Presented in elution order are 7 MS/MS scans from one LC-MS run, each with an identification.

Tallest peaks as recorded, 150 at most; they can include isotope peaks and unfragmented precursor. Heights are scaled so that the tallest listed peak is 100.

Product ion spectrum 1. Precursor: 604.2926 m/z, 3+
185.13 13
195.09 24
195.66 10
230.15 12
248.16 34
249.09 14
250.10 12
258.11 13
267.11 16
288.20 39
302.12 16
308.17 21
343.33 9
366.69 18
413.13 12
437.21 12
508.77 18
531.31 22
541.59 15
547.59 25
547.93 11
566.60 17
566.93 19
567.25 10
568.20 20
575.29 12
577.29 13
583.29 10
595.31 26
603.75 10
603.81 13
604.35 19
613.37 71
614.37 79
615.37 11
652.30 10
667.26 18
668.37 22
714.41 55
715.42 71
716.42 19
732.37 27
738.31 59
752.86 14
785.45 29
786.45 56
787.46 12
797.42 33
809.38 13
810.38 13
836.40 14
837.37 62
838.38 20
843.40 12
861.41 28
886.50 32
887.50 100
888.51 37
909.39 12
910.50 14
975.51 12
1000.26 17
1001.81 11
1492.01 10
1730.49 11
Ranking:
1. LGHEEGDVIEHSM(+15.99)ITK (prob. 99%)
Mods: oxidation on M13 | Molecular formula: C76H123N21O28S | Theoretical neutral mass: 1809.8567 Da | Backbone bonds with an ion: 11 of 15 | Precursor neutral mass: 1809.856 Da
Peak assignments: 248.16 y(2), 595.31 y(5), 732.37 y(6), 366.69 y(6)(2+), 861.41 y(7), 547.59 y(14)(3+), 566.60 y(15)(3+), 308.17 b(3), 437.21 b(4), 738.31 b(7), 837.37 b(8), 652.30 b(12)(2+), 230.15 y(2)-H2O, 531.31 y(5)-CH4SO, 668.37 y(6)-CH4SO, 797.42 y(7)-CH4SO, 843.40 y(7)-H2O, 910.50 y(8)-CH4SO, 809.38 a(8), 547.93 y(14)(3+) iso1, 566.93 y(15)(3+) iso1, 838.38 b(8) iso1
Looks chimeric with: ATM(+15.99)TATPVELR, charge 2, m/z 603.31; its peaks: 288.20 y(2), 613.37 y(5), 714.41 y(6), 785.45 y(7), 886.50 y(8)

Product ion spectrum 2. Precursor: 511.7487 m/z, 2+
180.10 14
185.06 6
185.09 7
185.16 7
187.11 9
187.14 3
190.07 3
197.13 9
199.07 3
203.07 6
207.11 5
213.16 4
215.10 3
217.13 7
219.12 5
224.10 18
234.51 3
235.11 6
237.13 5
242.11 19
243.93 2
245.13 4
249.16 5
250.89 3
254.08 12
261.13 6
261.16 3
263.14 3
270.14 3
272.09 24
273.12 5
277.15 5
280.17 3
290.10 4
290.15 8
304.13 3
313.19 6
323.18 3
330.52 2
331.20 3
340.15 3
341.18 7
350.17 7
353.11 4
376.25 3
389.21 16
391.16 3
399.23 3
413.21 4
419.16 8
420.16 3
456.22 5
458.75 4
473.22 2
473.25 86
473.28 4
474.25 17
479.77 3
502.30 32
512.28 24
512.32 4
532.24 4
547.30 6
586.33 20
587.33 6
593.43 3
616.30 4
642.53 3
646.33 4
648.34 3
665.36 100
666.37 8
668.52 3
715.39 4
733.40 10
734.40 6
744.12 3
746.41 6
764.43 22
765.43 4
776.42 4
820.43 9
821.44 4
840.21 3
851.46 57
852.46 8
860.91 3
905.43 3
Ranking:
1. DSSFLPSGGR (prob. 90%)
Mods: none | Molecular formula: C43H67N13O16 | Theoretical neutral mass: 1021.4829 Da | Backbone bonds with an ion: 4 of 9 | Precursor neutral mass: 1021.483 Da
Peak assignments: 473.25 y(5), 237.13 y(5)(2+), 586.33 y(6), 733.40 y(7), 820.43 y(8), 203.07 b(2), 290.10 b(3), 456.22 y(5)-NH3, 715.39 y(7)-H2O, 185.06 b(2)-H2O, 272.09 b(3)-H2O, 419.16 b(4)-H2O, 532.24 b(5)-H2O, 224.10 PSG-H2O internal, 242.11 PSG internal, 420.16 b(4)-H2O iso1, 474.25 y(5) iso1, 587.33 y(6) iso1, 821.44 y(8) iso1
Looks chimeric with: ATSVYLVDR, charge 2, m/z 512.28; its peaks: 290.15 y(2), 389.21 y(3), 502.30 y(4), 665.36 y(5), 734.40 b(7), 764.43 y(6), 851.46 y(7)

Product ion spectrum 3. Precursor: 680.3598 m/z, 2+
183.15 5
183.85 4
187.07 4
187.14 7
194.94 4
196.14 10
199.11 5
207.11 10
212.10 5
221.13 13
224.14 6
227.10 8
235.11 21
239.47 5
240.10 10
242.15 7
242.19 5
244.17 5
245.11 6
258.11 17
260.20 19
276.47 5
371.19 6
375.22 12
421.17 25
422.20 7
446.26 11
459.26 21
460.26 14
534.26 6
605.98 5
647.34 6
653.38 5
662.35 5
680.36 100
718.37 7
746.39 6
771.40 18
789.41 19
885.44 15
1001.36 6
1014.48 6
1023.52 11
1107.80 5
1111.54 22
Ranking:
1. EQISIAAGGSLEGK (prob. 90%)
Mods: none | Molecular formula: C57H98N16O22 | Theoretical neutral mass: 1358.7042 Da | Backbone bonds with an ion: 6 of 13 | Precursor neutral mass: 1358.705 Da
Peak assignments: 446.26 y(4), 647.34 y(7), 718.37 y(8), 789.41 y(9), 258.11 b(2), 371.19 b(3), 771.40 y(9)-H2O, 240.10 b(2)-H2O, 680.36 precursor(2+)

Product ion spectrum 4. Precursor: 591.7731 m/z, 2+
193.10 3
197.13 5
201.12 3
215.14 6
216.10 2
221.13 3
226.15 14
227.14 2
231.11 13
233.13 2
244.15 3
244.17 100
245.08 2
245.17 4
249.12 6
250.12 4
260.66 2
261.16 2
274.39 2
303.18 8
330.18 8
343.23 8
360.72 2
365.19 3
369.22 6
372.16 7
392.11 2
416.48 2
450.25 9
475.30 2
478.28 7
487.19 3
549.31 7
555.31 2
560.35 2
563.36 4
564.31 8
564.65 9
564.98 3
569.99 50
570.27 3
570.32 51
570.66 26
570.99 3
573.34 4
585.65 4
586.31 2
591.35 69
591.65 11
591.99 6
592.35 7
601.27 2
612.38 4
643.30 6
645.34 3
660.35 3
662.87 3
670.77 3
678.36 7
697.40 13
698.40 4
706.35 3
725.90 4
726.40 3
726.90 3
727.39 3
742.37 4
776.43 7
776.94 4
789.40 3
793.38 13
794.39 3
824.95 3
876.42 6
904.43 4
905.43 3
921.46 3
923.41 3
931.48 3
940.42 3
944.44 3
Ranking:
1. ELM(+15.99)DEVFGAR (prob. 90%)
Mods: oxidation on M3 | Molecular formula: C50H79N13O18S | Theoretical neutral mass: 1181.5387 Da | Backbone bonds with an ion: 6 of 9 | Precursor neutral mass: 1181.532 Da
Peak assignments: 303.18 y(3), 450.25 y(4), 549.31 y(5), 678.36 y(6), 793.38 y(7), 940.42 y(8), 660.35 y(6)-H2O, 876.42 y(8)-CH4SO, 372.16 b(3)-H2O, 487.19 b(4)-H2O, 944.44 b(9)-CH4SO, 215.14 a(2), 794.39 y(7) iso1

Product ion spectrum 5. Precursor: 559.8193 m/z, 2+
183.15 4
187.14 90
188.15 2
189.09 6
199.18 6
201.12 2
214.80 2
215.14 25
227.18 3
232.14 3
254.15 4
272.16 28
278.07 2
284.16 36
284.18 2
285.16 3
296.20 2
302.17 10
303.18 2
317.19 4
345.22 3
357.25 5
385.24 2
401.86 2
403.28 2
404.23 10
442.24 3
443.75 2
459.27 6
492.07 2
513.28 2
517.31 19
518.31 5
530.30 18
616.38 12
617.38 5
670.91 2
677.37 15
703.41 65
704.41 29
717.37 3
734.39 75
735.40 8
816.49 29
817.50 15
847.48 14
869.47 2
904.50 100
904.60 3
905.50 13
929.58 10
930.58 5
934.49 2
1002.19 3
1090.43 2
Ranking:
1. TLGLGFANLGR (prob. 99%)
Mods: none | Molecular formula: C50H83N15O14 | Theoretical neutral mass: 1117.6244 Da | Backbone bonds with an ion: 8 of 10 | Precursor neutral mass: 1117.624 Da
Peak assignments: 232.14 y(2), 345.22 y(3), 459.27 y(4), 530.30 y(5), 677.37 y(6), 734.39 y(7), 847.48 y(8), 904.50 y(9), 215.14 b(2), 272.16 b(3), 385.24 b(4), 442.24 y(4)-NH3, 513.28 y(5)-NH3, 717.37 y(7)-NH3, 254.15 b(3)-H2O, 187.14 a(2), 357.25 a(4), 188.15 a(2) iso1, 735.40 y(7) iso1, 905.50 y(9) iso1

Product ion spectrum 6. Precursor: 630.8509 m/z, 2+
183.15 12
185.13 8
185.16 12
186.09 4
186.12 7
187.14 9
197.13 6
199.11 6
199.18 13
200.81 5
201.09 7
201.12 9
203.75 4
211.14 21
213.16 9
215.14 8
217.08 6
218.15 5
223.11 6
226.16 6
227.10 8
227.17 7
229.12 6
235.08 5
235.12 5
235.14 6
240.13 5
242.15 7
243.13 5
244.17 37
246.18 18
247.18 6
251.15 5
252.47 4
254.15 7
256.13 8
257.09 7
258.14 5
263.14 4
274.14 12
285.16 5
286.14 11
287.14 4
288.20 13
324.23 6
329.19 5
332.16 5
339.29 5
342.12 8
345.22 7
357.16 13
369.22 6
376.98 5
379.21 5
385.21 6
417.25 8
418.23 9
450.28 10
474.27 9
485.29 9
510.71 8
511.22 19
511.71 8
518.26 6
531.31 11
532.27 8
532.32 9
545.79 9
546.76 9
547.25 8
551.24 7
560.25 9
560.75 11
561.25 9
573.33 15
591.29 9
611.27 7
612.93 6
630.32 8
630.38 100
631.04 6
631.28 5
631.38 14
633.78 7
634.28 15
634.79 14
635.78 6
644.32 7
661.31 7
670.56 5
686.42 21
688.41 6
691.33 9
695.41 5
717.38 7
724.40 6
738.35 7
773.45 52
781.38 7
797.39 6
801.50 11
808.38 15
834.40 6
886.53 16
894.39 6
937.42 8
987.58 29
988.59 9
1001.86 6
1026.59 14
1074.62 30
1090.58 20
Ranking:
1. WSTLSLVEAVR (prob. 99%)
Mods: none | Molecular formula: C57H93N15O17 | Theoretical neutral mass: 1259.6874 Da | Backbone bonds with an ion: 8 of 10 | Precursor neutral mass: 1259.687 Da
Peak assignments: 345.22 y(3), 474.27 y(4), 573.33 y(5), 686.42 y(6), 773.45 y(7), 886.53 y(8), 987.58 y(9), 1074.62 y(10), 485.29 y(9)-H2O(2+), 357.16 b(3)-H2O, 988.59 y(9) iso1

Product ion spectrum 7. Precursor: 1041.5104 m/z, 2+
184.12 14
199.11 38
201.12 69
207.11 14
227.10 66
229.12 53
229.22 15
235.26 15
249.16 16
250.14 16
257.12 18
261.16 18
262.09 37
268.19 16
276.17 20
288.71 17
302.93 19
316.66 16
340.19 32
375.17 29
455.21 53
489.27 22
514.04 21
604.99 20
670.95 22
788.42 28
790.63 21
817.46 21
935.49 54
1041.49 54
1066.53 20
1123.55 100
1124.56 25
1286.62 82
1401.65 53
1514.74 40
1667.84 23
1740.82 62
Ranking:
1. EVLPELDYGMFGENLVTR (prob. 99%)
Mods: none | Molecular formula: C93H144N22O30S | Theoretical neutral mass: 2081.0139 Da | Backbone bonds with an ion: 10 of 17 | Precursor neutral mass: 2081.006 Da
Peak assignments: 276.17 y(2), 788.42 y(7), 935.49 y(8), 1066.53 y(9), 1123.55 y(10), 1286.62 y(11), 1401.65 y(12), 1514.74 y(13), 1740.82 y(15), 229.12 b(2), 201.12 a(2), 199.11 PE-CO internal, 227.10 PE internal, 340.19 LPE internal, 455.21 PELD internal, 1124.56 y(10) iso1

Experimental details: Taxonomy: Chlorobaculum tepidum TLS. Lysis in S-TRAP buffer, TCEP/IAA, S-TRAP digestion, C18 desalting; nanoLC (C18, 45 min gradient for globules, 180 min for cells) on Orbitrap Fusion Lumos, DDA, HCD. Sample conditions: material: whole cell lysate; time: 20 hours post incubation. Proteins were subjected to digestion with trypsin. Note that fragmentation was by HCD.